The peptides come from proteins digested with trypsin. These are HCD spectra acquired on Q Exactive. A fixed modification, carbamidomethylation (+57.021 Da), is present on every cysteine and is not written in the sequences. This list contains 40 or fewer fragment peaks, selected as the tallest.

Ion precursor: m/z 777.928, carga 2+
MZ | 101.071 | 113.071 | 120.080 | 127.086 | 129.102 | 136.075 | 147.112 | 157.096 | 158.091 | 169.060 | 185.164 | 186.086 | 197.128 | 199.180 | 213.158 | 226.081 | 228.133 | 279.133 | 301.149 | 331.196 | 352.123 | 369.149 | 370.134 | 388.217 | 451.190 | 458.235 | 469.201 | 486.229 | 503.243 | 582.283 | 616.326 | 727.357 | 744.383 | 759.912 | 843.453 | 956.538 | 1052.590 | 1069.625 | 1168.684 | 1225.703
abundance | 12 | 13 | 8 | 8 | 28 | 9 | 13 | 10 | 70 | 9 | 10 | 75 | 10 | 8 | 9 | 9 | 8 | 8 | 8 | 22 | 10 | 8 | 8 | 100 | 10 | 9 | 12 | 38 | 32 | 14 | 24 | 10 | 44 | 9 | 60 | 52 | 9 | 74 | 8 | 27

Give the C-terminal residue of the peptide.
K, that is, lysine.

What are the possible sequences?
NAGSGVLLVQIDGPSK, probability 0.99

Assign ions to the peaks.
101.071	imm. Q
129.102	y1-H2O
147.112	y1
157.096	int GV
158.091	a2
169.060	b2-NH3
185.164	int VL-CO
186.086	b2
213.158	int VL
226.081	b3-NH3
228.133	int VQ
301.149	int GSGV
331.196	y3
369.149	b5-H2O
370.134	b5-NH3
388.217	y4
458.235	a6
469.201	b6-NH3
486.229	b6
503.243	y5
582.283	b7-NH3
616.326	y6
727.357	y7-NH3
744.383	y7
843.453	y8
956.538	y9
1069.625	y10
1168.684	y11
1225.703	y12